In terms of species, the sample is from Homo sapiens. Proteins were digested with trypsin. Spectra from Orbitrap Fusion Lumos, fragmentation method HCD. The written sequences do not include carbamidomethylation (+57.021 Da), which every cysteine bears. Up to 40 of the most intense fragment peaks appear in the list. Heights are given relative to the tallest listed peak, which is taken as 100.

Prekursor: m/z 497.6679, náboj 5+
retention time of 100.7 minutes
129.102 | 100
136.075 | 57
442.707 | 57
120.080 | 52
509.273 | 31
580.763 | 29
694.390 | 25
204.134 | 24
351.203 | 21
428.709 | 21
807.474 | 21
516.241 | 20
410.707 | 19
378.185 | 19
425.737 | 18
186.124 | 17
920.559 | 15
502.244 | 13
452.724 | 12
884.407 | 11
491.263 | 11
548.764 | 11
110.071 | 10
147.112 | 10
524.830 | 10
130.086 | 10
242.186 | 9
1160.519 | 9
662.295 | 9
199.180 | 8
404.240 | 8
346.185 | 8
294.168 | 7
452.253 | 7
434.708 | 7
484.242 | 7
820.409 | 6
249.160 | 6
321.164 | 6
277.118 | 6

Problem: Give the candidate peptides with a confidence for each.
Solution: {"HRVTM(+15.99)NEFEYLKLLGKGTFGK": 0.99}

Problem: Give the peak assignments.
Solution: y1-H2O 129.102; immonium Y 136.075; b7++ 442.707; immonium F 120.080; y5 509.273; b9++ 580.763; y7 694.390; y2 204.134; y3 351.203; y8 807.474; b8++ 516.241; b6++ 378.185; y2-H2O 186.124; y9 920.559; b7 884.407; y5-H2O 491.263; immonium H 110.071; y1 147.112; y10++ 524.830; y1-NH3 130.086; int. LK 242.186; b9 1160.519; b10++ 662.295; y8++ 404.240; b2 294.168; y4 452.253; b7-CH4SO 820.409; b5++ 321.164; int. EF 277.118